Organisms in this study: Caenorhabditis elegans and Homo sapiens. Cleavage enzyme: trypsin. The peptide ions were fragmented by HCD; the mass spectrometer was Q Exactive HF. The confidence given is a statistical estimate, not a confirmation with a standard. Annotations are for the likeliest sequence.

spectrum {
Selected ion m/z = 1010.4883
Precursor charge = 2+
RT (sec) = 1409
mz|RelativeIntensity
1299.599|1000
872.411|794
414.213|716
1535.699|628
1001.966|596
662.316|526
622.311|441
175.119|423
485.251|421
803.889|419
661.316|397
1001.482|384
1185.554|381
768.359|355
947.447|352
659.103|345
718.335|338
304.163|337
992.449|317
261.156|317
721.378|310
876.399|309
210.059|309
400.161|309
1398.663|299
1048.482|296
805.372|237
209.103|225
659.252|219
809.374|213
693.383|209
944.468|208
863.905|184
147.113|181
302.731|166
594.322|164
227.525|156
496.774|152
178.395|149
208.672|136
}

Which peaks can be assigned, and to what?
175.12 = y1 +R; 304.16 = y2 +E; 718.34 = y6; 805.37 = y7 +S; 876.40 = y8 +A; 947.45 = y9 +A; 1048.48 = y10 +T; 1185.55 = y11 +H; 1299.60 = y12 +N; 1398.66 = y13 +V; 1535.70 = y14 +H; 768.36 = y14(2+); 803.89 = y15(2+) +A; 872.41 = y16(2+) +H; 414.21 = b3 +IYH; 485.25 = b4 +A; 622.31 = b5 +H; 721.38 = b6 +V; 863.91 = y16-NH3(2+); 693.38 = a6; 1001.48 = parent-H2O(2+); 1001.97 = parent-NH3(2+); 209.10 = int. HA

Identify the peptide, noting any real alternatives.
#1 IYHAHVNHTAASPSTEER - almost certain